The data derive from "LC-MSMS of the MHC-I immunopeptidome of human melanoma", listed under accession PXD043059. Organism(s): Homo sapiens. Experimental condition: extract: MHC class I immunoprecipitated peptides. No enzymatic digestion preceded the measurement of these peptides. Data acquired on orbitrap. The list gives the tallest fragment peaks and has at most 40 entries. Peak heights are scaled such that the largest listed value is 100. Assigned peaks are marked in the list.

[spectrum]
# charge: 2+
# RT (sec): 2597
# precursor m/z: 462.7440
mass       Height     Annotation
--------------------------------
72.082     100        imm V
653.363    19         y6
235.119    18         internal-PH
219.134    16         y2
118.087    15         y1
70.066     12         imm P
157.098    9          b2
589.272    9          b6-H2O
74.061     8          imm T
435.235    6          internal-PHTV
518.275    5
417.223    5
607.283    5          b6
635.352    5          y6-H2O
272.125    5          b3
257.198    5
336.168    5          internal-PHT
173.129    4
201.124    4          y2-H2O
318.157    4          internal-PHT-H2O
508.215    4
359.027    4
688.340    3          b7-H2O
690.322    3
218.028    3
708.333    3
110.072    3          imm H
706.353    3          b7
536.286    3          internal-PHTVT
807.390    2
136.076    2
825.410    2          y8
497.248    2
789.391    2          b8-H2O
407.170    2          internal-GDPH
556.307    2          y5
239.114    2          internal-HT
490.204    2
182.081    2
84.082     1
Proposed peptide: VGDPHTVTV [almost certain]
Chemical formula: C40H65N11O14; Calculated mass: 923.4712 Da; Intensity explained: 85%; Cleavages seen: 7 of 8; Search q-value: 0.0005; Stretches of unproven order: H5-T6